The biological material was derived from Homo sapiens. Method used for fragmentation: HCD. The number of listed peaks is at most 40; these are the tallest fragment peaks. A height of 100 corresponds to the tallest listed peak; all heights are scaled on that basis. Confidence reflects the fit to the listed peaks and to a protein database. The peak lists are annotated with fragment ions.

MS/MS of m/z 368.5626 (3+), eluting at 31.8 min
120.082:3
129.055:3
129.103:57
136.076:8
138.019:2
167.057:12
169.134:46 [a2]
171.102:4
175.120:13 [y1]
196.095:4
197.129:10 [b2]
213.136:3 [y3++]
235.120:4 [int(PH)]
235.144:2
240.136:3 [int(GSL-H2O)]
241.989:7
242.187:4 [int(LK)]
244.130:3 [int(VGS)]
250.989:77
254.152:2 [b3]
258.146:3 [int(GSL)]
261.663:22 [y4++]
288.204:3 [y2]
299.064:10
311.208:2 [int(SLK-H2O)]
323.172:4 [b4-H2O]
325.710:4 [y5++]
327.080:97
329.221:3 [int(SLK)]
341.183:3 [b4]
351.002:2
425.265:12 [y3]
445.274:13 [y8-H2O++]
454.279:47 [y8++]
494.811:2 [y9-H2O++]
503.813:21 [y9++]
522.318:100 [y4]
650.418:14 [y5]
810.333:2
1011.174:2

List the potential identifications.
  PVGSLKPHLR - 0.99

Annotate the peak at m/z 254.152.
The peak at m/z 254.152 comes from b3, that is, the first 3 residues (PVG), charge 1+.

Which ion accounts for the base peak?
m/z 522.318 is due to y4, that is, the last 4 residues (PHLR), charge 1+.

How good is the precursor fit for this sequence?
Calc. m/z 368.5610, error +4.4 ppm.